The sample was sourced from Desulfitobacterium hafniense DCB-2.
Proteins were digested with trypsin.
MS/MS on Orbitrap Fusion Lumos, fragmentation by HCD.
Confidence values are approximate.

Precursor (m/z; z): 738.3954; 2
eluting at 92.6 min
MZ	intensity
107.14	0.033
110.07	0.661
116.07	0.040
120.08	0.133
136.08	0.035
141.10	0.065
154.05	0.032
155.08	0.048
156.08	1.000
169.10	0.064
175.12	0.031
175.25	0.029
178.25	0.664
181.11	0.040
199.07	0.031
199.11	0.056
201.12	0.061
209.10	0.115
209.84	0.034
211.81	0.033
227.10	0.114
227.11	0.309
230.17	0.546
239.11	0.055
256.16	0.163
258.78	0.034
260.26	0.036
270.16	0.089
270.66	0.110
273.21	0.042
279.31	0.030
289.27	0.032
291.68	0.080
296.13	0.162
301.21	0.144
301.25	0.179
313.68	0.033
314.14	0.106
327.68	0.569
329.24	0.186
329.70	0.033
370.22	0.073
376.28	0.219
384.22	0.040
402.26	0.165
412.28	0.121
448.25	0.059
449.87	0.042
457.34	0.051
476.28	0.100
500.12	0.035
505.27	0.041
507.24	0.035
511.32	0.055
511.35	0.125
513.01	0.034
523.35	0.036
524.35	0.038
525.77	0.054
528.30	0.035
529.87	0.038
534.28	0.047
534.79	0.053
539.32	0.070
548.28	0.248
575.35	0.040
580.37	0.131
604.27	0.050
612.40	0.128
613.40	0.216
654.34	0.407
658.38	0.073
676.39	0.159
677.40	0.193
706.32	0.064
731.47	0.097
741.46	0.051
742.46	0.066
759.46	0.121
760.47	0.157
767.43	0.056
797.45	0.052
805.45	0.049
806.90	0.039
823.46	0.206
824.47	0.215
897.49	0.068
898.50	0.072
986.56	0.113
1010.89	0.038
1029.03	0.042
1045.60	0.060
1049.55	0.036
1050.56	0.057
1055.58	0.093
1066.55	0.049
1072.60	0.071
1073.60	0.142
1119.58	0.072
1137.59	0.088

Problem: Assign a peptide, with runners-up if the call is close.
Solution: [TMT6plex]-VM[Oxidation]VTFPESIAH (99%)

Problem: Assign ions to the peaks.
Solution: 156.08 [y1]; 110.07 [imm. H]; 230.17 [cleaved tag]; 227.11 [y2]; 824.47 [b5 isotope]; 823.46 [b5]; 329.24 [b1]; 301.25 [a1]; 296.13 [PES-H2O internal]; 676.39 [b4]; 120.08 [imm. F]; 612.40 [b4-CH4SO]; 511.35 [b3-CH4SO]; 759.46 [b5-CH4SO]; 412.28 [b2-CH4SO]; 209.10 [y2-H2O]; 314.14 [PES internal]; 476.28 [b2]; 658.38 [b4-H2O]; 1072.60 [b8-CH4SO]; 805.45 [b5-H2O]; 575.35 [b3]

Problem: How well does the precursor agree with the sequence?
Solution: Theoretical m/z = 738.3919, thus error = +4.7 ppm.